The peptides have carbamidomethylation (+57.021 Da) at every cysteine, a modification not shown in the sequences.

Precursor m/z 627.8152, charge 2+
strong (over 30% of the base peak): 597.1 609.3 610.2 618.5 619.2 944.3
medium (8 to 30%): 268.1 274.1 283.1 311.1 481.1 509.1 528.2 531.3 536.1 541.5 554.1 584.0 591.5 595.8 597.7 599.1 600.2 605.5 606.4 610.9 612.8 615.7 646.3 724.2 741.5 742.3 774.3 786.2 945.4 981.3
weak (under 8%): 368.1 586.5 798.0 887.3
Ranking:
1) [+26.0157]-FHGLQDQEVR (prob. 85%)
PTMs: an acetaldehyde adduct on the N-terminus; Precursor error: +0.4 ppm; Protein's organism: Escherichia coli; Residues the ladder does not order: Q7-E8, V9-R10
Assigned peaks: 274.1: y2 | 283.1: a2 | 311.1: b2 | 368.1: b3 | 481.1: b4 | 531.3: y4 | 541.5: y9^2 | 609.3: b5 | 618.5: prec-H2O^2 | 646.3: y5 | 724.2: b6 | 774.3: y6 | 887.3: y7 | 944.3: y8 | 945.4: y8 13C | 981.3: b8

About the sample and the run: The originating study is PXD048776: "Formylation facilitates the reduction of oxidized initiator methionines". Origin (species): Escherichia coli. Sample details: method: C18 nanoLC, Orbitrap Fusion Lumos, positive mode, DDA CID. The protease here was trypsin. MS2 fragmentation method: CID. Fragment tolerance: 0.5 m/z.